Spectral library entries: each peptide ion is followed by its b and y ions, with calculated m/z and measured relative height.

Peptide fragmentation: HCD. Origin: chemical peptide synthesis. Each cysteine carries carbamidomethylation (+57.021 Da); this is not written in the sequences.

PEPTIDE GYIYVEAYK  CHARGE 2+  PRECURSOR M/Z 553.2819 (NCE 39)
147.113; 61 y1
221.092; 77 b2
310.176; 87 y2
334.176; 13 b3
381.213; 81 y3
510.256; 65 y4
609.324; 79 y5
772.388; 100 y6
885.472; 29 y7

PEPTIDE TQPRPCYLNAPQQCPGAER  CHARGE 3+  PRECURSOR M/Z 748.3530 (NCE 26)
175.119; 3 y1
230.114; 22 b2
265.140; 2 y5^2+
304.162; 3 y2
345.155; 4 y6^2+
375.199; 1 y3
409.185; 3 y7^2+
432.220; 1 y4
452.211; 4 b7^2+
473.214; 2 y8^2+
483.267; 3 b4
508.753; 6 b8^2+
521.740; 100 y9^2+
529.273; 28 y5
557.259; 20 y10^2+
565.774; 20 b9^2+
601.293; 38 b10^2+
614.280; 2 y11^2+
649.819; 3 b11^2+
689.304; 18 y6
713.848; 3 b12^2+
740.351; 2 b6
777.878; 6 b13^2+
817.362; 15 y7
857.893; 10 b14^2+
880.896; 1 y15^2+
903.414; 6 b7
945.421; 9 y8
1007.473; 30 y17^2+
1016.498; 9 b8
1042.474; 63 y9
1113.511; 5 y10
1130.541; 11 b9
1201.578; 41 b10
1227.553; 4 y11

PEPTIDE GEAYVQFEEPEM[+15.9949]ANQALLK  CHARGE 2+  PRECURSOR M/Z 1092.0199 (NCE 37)
147.113; 17 y1
187.071; 54 b2
258.108; 100 b3
260.197; 24 y2
373.281; 7 y3
421.172; 17 b4
444.318; 11 y4
520.240; 7 b5
565.797; 4 y10^2+
572.377; 6 y5
648.299; 2 b6
686.420; 14 y6
757.457; 7 y7
795.367; 3 b7
904.492; 5 y8
1130.587; 15 y10
1259.630; 3 y11
1388.673; 3 y12
1535.741; 4 y13

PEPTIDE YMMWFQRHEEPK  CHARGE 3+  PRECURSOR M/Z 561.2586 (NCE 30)
147.113; 6 y1
187.108; 2 y3^2+
244.166; 38 y2
295.111; 17 b2
373.208; 3 y3
398.209; 1 y6^2+
426.152; 2 b3
462.238; 2 y7^2+
502.251; 1 y4
535.773; 12 y8^2+
590.763; 1 b8^2+
628.812; 31 y9^2+
639.310; 3 y5
655.284; 1 b9^2+
694.332; 100 y10^2+
719.805; 6 b10^2+
759.853; 46 y11^2+
795.411; 1 y6
923.469; 2 y7
1070.538; 3 y8
1256.617; 1 y9